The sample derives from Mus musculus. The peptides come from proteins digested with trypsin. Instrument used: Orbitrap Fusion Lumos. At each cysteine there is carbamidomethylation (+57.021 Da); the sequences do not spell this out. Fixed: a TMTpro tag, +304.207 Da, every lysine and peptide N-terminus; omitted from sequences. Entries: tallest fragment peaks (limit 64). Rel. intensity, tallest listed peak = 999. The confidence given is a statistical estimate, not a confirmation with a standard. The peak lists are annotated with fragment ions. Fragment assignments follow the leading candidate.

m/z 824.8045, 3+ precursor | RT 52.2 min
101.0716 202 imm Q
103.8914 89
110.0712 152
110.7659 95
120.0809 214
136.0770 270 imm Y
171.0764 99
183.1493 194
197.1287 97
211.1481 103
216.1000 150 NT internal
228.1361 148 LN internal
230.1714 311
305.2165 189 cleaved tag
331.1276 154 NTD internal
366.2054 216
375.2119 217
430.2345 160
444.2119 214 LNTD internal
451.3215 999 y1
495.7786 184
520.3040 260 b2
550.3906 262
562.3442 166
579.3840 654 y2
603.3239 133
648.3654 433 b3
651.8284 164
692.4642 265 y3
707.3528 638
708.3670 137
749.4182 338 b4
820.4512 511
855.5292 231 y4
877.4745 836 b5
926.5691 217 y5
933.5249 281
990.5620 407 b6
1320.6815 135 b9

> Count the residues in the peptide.
The peptide has 16 residues.

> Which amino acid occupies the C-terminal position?
K = lysine.

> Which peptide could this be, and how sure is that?
SQQTQLNTDLIAYLQK (confident, 99%)

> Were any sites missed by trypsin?
No, none.

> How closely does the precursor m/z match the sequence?
The m/z should be 824.8033 in theory, so the error is +1.4 ppm.

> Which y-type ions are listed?
y1, y2, y3, y4 and y5.